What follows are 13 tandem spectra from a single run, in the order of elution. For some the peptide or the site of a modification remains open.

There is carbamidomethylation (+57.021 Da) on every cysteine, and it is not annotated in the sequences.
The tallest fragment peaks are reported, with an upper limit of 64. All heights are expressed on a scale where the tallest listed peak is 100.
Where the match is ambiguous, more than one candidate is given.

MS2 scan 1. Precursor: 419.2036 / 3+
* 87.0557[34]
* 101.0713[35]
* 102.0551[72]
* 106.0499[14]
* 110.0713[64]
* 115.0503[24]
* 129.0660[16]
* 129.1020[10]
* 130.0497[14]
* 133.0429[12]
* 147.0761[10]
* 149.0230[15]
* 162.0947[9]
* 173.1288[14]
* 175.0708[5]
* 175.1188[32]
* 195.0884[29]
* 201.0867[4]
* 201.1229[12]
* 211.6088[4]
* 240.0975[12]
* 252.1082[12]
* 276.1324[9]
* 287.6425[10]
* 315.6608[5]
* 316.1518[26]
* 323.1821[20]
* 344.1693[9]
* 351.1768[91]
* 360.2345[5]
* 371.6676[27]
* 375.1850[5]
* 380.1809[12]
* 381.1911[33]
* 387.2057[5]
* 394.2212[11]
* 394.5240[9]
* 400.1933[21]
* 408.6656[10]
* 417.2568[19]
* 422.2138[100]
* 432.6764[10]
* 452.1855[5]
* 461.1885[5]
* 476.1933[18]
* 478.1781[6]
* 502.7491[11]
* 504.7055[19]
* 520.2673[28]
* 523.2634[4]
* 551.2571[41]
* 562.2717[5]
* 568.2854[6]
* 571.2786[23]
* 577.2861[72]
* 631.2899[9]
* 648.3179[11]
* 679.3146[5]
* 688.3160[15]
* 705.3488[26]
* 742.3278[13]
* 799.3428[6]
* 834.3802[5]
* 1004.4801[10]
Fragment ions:
m/z 175.1188: y1 +R
m/z 417.2568: y2 +K(gg)
m/z 577.2861: y3 +C
m/z 705.3488: y4 +Q
m/z 834.3802: y5 +E
m/z 1004.4801: y7 +VA
m/z 502.7491: y7 2+
m/z 195.0884: b2 +HG
m/z 252.1082: b3 +G
m/z 351.1768: b4 +V
m/z 422.2138: b5 +A
m/z 211.6088: b5 2+
m/z 551.2571: b6 +E
m/z 276.1324: b6 2+
m/z 679.3146: b7 +Q
m/z 688.3160: y4-NH3
m/z 323.1821: a4
m/z 394.2212: a5
m/z 523.2634: a6
m/z 87.0557: GG-CO internal
m/z 115.0503: GG internal
m/z 201.0867: AE internal
m/z 101.0713: immonium Q
m/z 102.0551: immonium E
m/z 110.0713: immonium H
m/z 133.0429: immonium C(cam)
Ranked matches:
- HGGVAEQCK(gg)R - near certain, 99%
Error: +0.2 ppm
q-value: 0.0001
Observed mass: 1254.589 Da
Residues whose order the peaks leave open: H1-G2

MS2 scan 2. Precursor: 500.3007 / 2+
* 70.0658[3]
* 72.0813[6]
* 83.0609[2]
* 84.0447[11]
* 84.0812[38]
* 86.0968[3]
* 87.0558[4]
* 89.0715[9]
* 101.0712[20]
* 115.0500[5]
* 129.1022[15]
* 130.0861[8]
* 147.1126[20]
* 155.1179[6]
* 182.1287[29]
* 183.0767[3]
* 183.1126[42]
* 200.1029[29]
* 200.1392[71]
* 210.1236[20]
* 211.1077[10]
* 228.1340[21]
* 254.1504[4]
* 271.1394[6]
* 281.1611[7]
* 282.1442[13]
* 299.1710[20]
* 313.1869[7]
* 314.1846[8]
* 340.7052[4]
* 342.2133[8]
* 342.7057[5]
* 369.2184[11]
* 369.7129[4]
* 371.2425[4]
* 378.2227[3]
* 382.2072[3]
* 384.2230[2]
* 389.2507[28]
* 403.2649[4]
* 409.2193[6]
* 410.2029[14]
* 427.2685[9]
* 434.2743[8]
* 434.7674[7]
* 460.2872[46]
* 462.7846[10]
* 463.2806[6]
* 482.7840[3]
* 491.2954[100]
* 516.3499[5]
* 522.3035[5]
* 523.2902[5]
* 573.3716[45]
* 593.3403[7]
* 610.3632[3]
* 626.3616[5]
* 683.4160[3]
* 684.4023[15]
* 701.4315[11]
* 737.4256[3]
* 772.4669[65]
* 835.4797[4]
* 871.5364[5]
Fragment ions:
m/z 147.1126: y1 +K
m/z 389.2507: y2 +K(gg)
m/z 460.2872: y3 +A
m/z 573.3716: y4 +L
m/z 701.4315: y5 +Q
m/z 772.4669: y6 +A
m/z 871.5364: y7 +V
m/z 228.1340: b2 +QV
m/z 299.1710: b3 +A
m/z 129.1022: y1-H2O
m/z 130.0861: y1-NH3
m/z 371.2425: y2-H2O
m/z 684.4023: y5-NH3
m/z 342.7057: y5-NH3 2+
m/z 378.2227: y6-NH3 2+
m/z 210.1236: b2-H2O
m/z 211.1077: b2-NH3
m/z 281.1611: b3-H2O
m/z 282.1442: b3-NH3
m/z 409.2193: b4-H2O
m/z 410.2029: b4-NH3
m/z 522.3035: b5-H2O
m/z 523.2902: b5-NH3
m/z 593.3403: b6-H2O
m/z 835.4797: b7-H2O
m/z 101.0712: a1
m/z 200.1392: a2
m/z 491.2954: parent-H2O 2+
m/z 200.1029: AQ internal
m/z 313.1869: AQL internal
m/z 314.1846: AK(gg) internal
m/z 384.2230: AQLA internal
m/z 427.2685: LAK(gg) internal
m/z 72.0813: immonium V
m/z 84.0447: immonium Q-NH3
m/z 84.0812: immonium K-NH3
m/z 86.0968: immonium L/I
Ranked matches:
- QVAQLAK(gg)K - near certain, 99%
Error: -0.4 ppm
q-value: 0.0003
Observed mass: 998.587 Da
Residues whose order the peaks leave open: none

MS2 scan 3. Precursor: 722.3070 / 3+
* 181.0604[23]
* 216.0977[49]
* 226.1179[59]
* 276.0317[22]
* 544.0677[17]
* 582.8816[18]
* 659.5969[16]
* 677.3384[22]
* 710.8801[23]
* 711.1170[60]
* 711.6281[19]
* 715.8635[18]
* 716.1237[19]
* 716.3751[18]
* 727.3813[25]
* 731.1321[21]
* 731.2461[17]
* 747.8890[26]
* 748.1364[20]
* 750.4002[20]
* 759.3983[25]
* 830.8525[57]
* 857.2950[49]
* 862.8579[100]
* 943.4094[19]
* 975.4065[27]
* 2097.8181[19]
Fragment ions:
m/z 857.2950: y6
m/z 862.8579: y13 2+
m/z 975.4065: y15 2+ +PQ
m/z 216.0977: b2 +SQ
m/z 830.8525: y13-CH4SO 2+
m/z 943.4094: y15-CH4SO 2+
Ranked matches:
- SQPQPK(gg)ANEDVCQDCM(ox)K - toss-up, 60%
Observed mass: 2163.899 Da

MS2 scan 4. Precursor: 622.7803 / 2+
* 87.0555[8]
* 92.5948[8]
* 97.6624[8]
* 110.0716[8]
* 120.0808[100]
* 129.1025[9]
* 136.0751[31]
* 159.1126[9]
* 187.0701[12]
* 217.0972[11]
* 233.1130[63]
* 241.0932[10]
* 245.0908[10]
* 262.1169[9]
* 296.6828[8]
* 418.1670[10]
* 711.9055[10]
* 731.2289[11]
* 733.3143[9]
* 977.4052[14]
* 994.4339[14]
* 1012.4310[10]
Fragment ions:
m/z 233.1130: y2 +VD
m/z 262.1169: b2 +FN
m/z 1012.4310: b8
m/z 245.0908: b2-NH3
m/z 994.4339: b8-H2O
m/z 87.0555: immonium N
m/z 120.0808: immonium F
m/z 136.0751: immonium Y
Ranked matches:
- FNK(gg)SYNGSVD - toss-up, 60%
Observed mass: 1243.546 Da

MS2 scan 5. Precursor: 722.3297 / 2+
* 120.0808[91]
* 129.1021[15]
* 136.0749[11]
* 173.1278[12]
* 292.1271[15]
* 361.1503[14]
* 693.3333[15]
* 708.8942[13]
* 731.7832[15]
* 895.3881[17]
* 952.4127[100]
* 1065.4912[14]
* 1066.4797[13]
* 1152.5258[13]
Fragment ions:
m/z 693.3333: y5
m/z 895.3881: y7 +SD
m/z 952.4127: y8 +G
m/z 1065.4912: y9 +L
m/z 1152.5258: y10 +S
m/z 292.1271: b3 +SGF
m/z 129.1021: y1-H2O
m/z 361.1503: b4-H2O
m/z 120.0808: immonium F
Ranked matches:
- SGFSLGSDGK(gg)SCK - very likely, 85%
Error: -0.8 ppm
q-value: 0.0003
Observed mass: 1442.645 Da
Residues whose order the peaks leave open: S1-F3, S7-D8, G9-K13

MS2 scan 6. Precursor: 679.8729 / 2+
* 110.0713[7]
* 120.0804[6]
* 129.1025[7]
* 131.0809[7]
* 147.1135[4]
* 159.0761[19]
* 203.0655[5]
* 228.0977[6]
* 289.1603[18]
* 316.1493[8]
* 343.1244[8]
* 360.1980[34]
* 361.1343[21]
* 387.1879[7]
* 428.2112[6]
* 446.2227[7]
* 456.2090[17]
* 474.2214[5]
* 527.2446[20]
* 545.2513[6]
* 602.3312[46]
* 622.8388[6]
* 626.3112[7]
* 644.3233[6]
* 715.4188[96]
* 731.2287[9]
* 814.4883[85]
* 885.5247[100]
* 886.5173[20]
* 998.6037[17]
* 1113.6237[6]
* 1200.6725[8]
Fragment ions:
m/z 289.1603: y3 +GGR
m/z 360.1980: y4 +A
m/z 602.3312: y5 +K(gg)
m/z 715.4188: y6 +L
m/z 814.4883: y7 +V
m/z 885.5247: y8 +A
m/z 998.6037: y9 +L
m/z 1113.6237: y10 +D
m/z 1200.6725: y11 +S
m/z 159.0761: b2 +GT
m/z 361.1343: b4 +SD
m/z 474.2214: b5 +L
m/z 545.2513: b6 +A
m/z 644.3233: b7 +V
m/z 228.0977: b3-H2O
m/z 343.1244: b4-H2O
m/z 456.2090: b5-H2O
m/z 527.2446: b6-H2O
m/z 626.3112: b7-H2O
m/z 131.0809: a2
m/z 446.2227: a5
m/z 203.0655: SD internal
m/z 316.1493: SDL internal
m/z 387.1879: SDLA internal
Ranked matches:
- GTSDLAVLK(gg)AGGR - near certain, 99%
Error: -0.1 ppm
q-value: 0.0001
Observed mass: 1357.731 Da
Residues whose order the peaks leave open: G1-T2, G11-R13

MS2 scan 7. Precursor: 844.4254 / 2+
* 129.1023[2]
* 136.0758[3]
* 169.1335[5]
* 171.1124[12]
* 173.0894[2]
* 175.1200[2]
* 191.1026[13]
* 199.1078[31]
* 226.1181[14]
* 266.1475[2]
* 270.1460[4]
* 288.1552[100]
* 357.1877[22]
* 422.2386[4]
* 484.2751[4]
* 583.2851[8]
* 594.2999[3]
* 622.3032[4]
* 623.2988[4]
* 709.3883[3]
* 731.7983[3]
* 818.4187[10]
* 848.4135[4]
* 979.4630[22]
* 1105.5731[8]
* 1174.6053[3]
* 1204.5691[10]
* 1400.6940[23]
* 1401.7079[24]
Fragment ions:
m/z 191.1026: y2 +TA
m/z 288.1552: y3 +P
m/z 484.2751: y5 +PV
m/z 709.3883: y7 +PQ
m/z 1105.5731: y11
m/z 357.1877: b3 +GGK(gg)
m/z 583.2851: b5 +PE
m/z 848.4135: b8 +PPA
m/z 979.4630: b9 +M
m/z 1204.5691: b11 +PQ
m/z 1400.6940: b13 +PV
m/z 173.0894: y2-H2O
m/z 270.1460: y3-H2O
m/z 171.1124: PT-CO internal
m/z 199.1078: PT internal
m/z 226.1181: PQ internal
m/z 266.1475: PPA internal
m/z 422.2386: PQPV internal
m/z 622.3032: PPAMPQ internal
m/z 1401.7079: b13 isotope
Ranked matches:
- GGK(gg)PEPPAMPQPVPTA - very likely, 90%
Error: -2.2 ppm
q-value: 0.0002
Observed mass: 1686.836 Da
Residues whose order the peaks leave open: G1-K3, P4-E5, P6-A8, P10-Q11, P12-V13, T15-A16

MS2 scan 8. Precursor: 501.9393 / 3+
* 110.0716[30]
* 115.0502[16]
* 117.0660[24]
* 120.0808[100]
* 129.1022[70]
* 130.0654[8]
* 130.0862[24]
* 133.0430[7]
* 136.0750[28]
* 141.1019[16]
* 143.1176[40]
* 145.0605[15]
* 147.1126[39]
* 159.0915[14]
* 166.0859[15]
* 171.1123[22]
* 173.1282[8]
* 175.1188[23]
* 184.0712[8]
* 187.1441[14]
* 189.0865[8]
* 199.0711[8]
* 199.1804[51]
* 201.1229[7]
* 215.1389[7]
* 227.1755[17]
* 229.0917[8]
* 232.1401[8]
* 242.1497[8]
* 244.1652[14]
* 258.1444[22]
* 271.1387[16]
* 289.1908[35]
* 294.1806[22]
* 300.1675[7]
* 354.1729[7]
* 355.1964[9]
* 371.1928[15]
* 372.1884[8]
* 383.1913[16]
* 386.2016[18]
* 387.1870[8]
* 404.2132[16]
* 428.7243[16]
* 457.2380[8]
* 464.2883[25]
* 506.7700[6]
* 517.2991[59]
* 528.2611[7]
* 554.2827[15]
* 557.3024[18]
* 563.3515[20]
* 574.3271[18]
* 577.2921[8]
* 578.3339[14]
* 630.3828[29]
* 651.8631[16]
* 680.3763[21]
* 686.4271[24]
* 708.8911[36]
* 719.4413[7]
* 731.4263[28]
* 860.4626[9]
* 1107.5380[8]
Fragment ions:
m/z 147.1126: y1 +K
m/z 294.1806: y2 +F
m/z 464.2883: y4 +GL
m/z 563.3515: y5 +V
m/z 719.4413: y7 +GV
m/z 578.3339: y10 2+ +HGK(gg)
m/z 651.8631: y11 2+ +F
m/z 680.3763: y12 2+ +G
m/z 708.8911: y13 2+ +G
m/z 145.0605: b2 +SG
m/z 129.1022: y1-H2O
m/z 130.0862: y1-NH3
m/z 184.0712: b3-H2O
m/z 117.0660: a2
m/z 110.0716: immonium H
m/z 120.0808: immonium F
Ranked matches:
- SGGFHGK(gg)GVVGLFK - near certain, 99%
Error: -2.2 ppm
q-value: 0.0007
Observed mass: 1502.796 Da
Residues whose order the peaks leave open: H5-K7, G8-V9, G11-L12

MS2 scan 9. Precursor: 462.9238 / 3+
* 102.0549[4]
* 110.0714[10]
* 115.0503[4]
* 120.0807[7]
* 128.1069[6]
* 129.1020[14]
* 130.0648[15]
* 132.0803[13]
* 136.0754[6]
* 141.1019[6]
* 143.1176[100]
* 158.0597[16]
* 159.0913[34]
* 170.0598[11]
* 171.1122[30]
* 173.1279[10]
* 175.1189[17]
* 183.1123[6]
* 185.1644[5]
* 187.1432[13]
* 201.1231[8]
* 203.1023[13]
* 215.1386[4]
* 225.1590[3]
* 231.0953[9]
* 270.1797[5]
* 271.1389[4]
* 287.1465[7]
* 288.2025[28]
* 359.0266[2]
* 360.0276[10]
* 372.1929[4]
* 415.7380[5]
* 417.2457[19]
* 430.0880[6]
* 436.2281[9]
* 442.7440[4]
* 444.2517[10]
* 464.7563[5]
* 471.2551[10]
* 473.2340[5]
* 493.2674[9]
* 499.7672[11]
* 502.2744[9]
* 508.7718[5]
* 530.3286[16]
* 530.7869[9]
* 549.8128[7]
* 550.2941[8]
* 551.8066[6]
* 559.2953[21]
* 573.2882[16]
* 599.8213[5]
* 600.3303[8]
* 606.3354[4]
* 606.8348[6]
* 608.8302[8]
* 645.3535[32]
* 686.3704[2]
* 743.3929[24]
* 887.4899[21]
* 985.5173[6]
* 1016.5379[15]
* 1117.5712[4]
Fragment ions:
m/z 175.1189: y1 +R
m/z 288.2025: y2 +L
m/z 417.2457: y3 +E
m/z 530.3286: y4 +L
m/z 645.3535: y5 +D
m/z 887.4899: y6 +K(gg)
m/z 444.2517: y6 2+
m/z 1016.5379: y7 +E
m/z 508.7718: y7 2+
m/z 1117.5712: y8 +T
m/z 559.2953: y8 2+
m/z 608.8302: y9 2+ +V
m/z 171.1122: b2 +GL
m/z 270.1797: b3 +V
m/z 606.8348: b10 2+
m/z 499.7672: y7-H2O 2+
m/z 599.8213: y9-H2O 2+
m/z 143.1176: a2
m/z 173.1279: VT-CO internal
m/z 183.1123: VT-H2O internal
m/z 201.1231: VT internal
m/z 203.1023: TE-CO internal
m/z 231.0953: TE internal
m/z 471.2551: K(gg)DL internal
m/z 473.2340: TEK(gg) internal
m/z 102.0549: immonium E
Ranked matches:
- GLVTEK(gg)DLELR - near certain, 99%
Error: -1.3 ppm
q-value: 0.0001
Observed mass: 1385.750 Da
Residues whose order the peaks leave open: G1-L2

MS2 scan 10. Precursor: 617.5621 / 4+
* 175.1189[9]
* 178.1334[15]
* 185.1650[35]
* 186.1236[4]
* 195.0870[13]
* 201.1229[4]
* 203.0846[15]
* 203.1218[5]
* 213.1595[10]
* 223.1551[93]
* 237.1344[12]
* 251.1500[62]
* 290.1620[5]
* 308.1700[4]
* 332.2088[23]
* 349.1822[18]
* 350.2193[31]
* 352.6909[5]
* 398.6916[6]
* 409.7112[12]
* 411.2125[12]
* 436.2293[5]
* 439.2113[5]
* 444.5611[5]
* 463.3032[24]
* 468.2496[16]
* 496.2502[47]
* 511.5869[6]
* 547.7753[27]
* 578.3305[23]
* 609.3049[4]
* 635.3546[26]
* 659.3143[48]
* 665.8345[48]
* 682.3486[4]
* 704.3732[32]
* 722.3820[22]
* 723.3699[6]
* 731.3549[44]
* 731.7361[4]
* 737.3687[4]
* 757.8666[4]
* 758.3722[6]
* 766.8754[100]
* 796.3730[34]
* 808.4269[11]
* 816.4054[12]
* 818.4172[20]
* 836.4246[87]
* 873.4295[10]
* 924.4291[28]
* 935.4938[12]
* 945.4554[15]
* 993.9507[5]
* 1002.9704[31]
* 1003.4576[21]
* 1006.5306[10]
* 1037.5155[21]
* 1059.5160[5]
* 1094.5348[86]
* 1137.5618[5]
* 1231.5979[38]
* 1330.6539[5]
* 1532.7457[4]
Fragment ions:
m/z 175.1189: y1 +R
m/z 349.1822: y3 +SS
m/z 496.2502: y4 +F
m/z 659.3143: y5 +Y
m/z 796.3730: y6 +H
m/z 398.6916: y6 2+
m/z 924.4291: y7 +Q
m/z 1037.5155: y8 +L
m/z 1094.5348: y9 +G
m/z 547.7753: y9 2+
m/z 1231.5979: y10 +H
m/z 1330.6539: y11 +V
m/z 665.8345: y11 2+
m/z 731.3549: y12 2+ +M
m/z 1532.7457: y13 +A
m/z 766.8754: y13 2+
m/z 511.5869: y13 3+
m/z 816.4054: y14 2+ +V
m/z 873.4295: y15 2+ +N
m/z 945.4554: y17 2+ +GS
m/z 1002.9704: y18 2+ +D
m/z 1059.5160: y19 2+ +I
m/z 251.1500: b2 +HI
m/z 350.2193: b3 +V
m/z 463.3032: b4 +I
m/z 578.3305: b5 +D
m/z 635.3546: b6 +G
m/z 722.3820: b7 +S
m/z 836.4246: b8 +N
m/z 935.4938: b9 +V
m/z 468.2496: b9 2+
m/z 1006.5306: b10 +A
m/z 1137.5618: b11 +M
m/z 757.8666: y13-H2O 2+
m/z 332.2088: b3-H2O
m/z 704.3732: b7-H2O
m/z 352.6909: b7-H2O 2+
m/z 818.4172: b8-H2O
m/z 409.7112: b8-H2O 2+
m/z 223.1551: a2
m/z 808.4269: a8
m/z 185.1650: IV-CO internal
m/z 195.0870: HG internal
m/z 203.0846: AM internal
m/z 213.1595: IV internal
m/z 237.1344: VH internal
m/z 308.1700: HGL internal
m/z 436.2293: HGLQ internal
m/z 439.2113: AMVH internal
m/z 758.3722: y13-H2O 2+ isotope
Ranked matches:
- HIVIDGSNVAMVHGLQHYFSSR - near certain, 99%
Error: -1.4 ppm
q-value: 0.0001
Observed mass: 2466.219 Da
Residues whose order the peaks leave open: H1-I2

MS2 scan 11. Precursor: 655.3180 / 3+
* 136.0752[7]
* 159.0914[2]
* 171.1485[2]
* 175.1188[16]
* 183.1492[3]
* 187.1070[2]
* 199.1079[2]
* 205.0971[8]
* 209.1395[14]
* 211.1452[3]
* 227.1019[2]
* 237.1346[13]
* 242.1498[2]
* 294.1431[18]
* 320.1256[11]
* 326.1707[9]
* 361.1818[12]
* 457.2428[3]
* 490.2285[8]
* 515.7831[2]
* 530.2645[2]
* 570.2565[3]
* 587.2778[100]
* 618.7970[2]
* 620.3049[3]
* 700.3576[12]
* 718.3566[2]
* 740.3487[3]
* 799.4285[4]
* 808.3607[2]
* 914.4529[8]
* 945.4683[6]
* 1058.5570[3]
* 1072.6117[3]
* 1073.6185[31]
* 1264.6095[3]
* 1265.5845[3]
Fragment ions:
m/z 175.1188: y1 +R
m/z 361.1818: y3 +AD
m/z 490.2285: y4 +E
m/z 587.2778: y5 +P
m/z 294.1431: y5 2+
m/z 700.3576: y6 +I
m/z 799.4285: y7 +V
m/z 914.4529: y8 +D
m/z 205.0971: b2 +FG
m/z 320.1256: b3 +D
m/z 530.2645: b5 +PL
m/z 808.3607: b7 +DY
m/z 1264.6095: b10 +K(gg)DV
m/z 570.2565: y5-NH3
m/z 183.1492: PL-CO internal
m/z 199.1079: PE-CO internal
m/z 211.1452: PL internal
m/z 227.1019: PE internal
m/z 326.1707: DPL internal
m/z 457.2428: K(gg)DV internal
m/z 620.3049: YK(gg)DV internal
m/z 136.0752: immonium Y
Ranked matches:
- FGDPLDYK(gg)DVIPEADR - near certain, 99%
Error: -0.1 ppm
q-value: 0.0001
Observed mass: 1962.932 Da
Residues whose order the peaks leave open: F1-G2, P4-L5, D6-Y7, A14-D15

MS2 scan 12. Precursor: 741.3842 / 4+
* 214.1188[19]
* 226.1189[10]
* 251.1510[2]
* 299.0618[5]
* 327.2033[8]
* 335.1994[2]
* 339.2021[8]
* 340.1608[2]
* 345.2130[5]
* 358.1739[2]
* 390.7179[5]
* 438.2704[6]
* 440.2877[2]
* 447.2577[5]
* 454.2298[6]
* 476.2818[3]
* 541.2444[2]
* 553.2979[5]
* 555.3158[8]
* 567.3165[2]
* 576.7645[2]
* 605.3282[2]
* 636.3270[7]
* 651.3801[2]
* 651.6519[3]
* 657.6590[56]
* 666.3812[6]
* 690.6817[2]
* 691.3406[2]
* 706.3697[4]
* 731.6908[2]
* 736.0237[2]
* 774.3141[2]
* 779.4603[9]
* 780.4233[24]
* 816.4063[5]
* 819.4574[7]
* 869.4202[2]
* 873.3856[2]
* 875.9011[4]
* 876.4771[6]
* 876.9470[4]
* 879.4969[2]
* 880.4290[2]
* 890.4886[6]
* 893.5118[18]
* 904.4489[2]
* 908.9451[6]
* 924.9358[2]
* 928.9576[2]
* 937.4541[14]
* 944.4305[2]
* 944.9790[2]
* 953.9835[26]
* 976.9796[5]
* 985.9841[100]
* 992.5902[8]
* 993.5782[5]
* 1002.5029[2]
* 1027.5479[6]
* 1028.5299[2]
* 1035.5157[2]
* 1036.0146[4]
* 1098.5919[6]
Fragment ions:
m/z 476.2818: y3 +K(gg)SK
m/z 605.3282: y4 +E
m/z 706.3697: y5 +T
m/z 819.4574: y6 +L
m/z 890.4886: y7 +A
m/z 1027.5479: y8 +H
m/z 1098.5919: y9 +A
m/z 816.4063: y14 2+
m/z 880.4290: y16 2+ +GA
m/z 908.9451: y17 2+ +G
m/z 937.4541: y18 2+ +G
m/z 985.9841: y19 2+ +P
m/z 657.6590: y19 3+
m/z 1035.5157: y20 2+ +V
m/z 690.6817: y20 3+
m/z 214.1188: b2 +NV
m/z 327.2033: b3 +L
m/z 440.2877: b4 +L
m/z 555.3158: b5 +D
m/z 780.4233: b7 +PQ
m/z 893.5118: b8 +L
m/z 992.5902: b9 +V
m/z 876.9470: y17-CH4SO 2+
m/z 928.9576: y18-NH3 2+
m/z 953.9835: y19-CH4SO 2+
m/z 976.9796: y19-H2O 2+
m/z 876.4771: b8-NH3
m/z 226.1189: PQ internal
m/z 339.2021: PQL internal
m/z 340.1608: PGGGA internal
m/z 438.2704: PQLV internal
m/z 454.2298: LDPQ internal
m/z 1036.0146: y20 2+ isotope
Ranked matches:
- NVLLDPQLVPGGGASEM(ox)AVAHALTEK(gg)SK - near certain, 98%
Error: -5.2 ppm
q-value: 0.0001
Observed mass: 2961.508 Da
Residues whose order the peaks leave open: N1-V2, P6-Q7, G13-A14, S15-V19, K26-K28

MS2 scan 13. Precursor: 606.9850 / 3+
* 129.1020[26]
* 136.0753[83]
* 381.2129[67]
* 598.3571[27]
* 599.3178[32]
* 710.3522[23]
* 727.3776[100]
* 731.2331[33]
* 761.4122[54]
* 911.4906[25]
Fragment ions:
m/z 381.2129: y3 +SFK
m/z 599.3178: y5 +AF
m/z 727.3776: y6 +Q
m/z 911.4906: y8 +AL
m/z 598.3571: b5
m/z 761.4122: b6 +Y
m/z 129.1020: y1-H2O
m/z 710.3522: y6-NH3
m/z 136.0753: immonium Y
Ranked matches:
- KLQDLYM(ox)ALQAFSFK - very likely, 90%
Error: -3.0 ppm
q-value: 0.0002
Observed mass: 1817.933 Da
Residues whose order the peaks leave open: K1-L5, A8-L9, A11-F12, S13-K15

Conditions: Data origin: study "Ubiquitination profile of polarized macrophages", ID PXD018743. organism=Mus musculus. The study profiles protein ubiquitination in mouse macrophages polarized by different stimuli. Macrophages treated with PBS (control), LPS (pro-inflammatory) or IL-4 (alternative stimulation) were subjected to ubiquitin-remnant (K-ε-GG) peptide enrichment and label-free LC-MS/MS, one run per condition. The sample: material: macrophages; treatment: interleukin-4; extract: K-ε-GG ubiquitin remnant peptide enrichment. Proteins were subjected to digestion with trypsin. Fragment spectra were generated by HCD and measured on Q Exactive.